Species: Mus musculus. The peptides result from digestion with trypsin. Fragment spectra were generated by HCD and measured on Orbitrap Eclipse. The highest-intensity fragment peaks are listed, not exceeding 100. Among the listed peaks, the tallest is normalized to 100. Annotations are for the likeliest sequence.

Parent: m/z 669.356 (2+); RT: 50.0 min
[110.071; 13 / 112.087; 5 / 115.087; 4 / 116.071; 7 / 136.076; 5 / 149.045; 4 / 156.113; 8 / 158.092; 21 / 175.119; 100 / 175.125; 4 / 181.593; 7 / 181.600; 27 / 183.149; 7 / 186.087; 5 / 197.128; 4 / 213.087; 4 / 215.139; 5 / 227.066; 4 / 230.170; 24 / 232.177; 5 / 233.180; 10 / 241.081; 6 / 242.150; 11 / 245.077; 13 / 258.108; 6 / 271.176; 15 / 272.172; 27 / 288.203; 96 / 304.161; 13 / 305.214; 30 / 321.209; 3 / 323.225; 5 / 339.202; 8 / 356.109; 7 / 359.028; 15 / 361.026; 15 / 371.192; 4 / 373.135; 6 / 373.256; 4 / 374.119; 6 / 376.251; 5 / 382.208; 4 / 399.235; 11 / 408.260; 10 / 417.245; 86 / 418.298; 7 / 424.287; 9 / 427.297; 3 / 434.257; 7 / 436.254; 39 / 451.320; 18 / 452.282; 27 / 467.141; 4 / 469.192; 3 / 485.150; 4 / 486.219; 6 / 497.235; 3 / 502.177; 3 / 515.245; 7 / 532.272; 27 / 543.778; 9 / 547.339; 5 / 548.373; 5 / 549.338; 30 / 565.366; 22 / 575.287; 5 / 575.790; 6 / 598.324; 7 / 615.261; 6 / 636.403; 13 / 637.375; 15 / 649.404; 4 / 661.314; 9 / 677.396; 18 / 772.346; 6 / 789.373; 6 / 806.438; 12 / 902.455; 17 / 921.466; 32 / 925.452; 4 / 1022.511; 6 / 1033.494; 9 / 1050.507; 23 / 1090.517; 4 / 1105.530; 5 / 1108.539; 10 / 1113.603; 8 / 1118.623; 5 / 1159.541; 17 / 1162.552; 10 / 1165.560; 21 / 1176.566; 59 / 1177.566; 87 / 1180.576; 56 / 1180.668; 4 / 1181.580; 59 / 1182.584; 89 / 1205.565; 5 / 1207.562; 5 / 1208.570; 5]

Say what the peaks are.
175.119 y1 | 288.203 y2 | 417.245 y3 | 436.254 b1 | 921.466 b5 | 549.338 b2 | 305.214 cleaved tag | 532.272 y4 | 1050.507 b6 | 158.092 y1-NH3 | 677.396 b3 | 902.455 y7 | 271.176 y2-NH3 | 806.438 b4 | 399.235 y3-H2O | 408.260 a1 | 661.314 y5 | 356.109 EDE-H2O internal | 515.245 y4-NH3 | 374.119 EDE internal | 772.346 y6-NH3 | 789.373 y6 | 486.219 LQED internal | 1022.511 a6 | 373.135 QED internal | 112.087 R-NH3 immonium | 371.192 LQE internal | 649.404 a3 | 502.177 QEDE internal

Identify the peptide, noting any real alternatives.
[TMTpro]-MLQEDELR
Chance of being right: 99%

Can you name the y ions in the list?
y1, y2, y3, y4, y5, y6 and y7.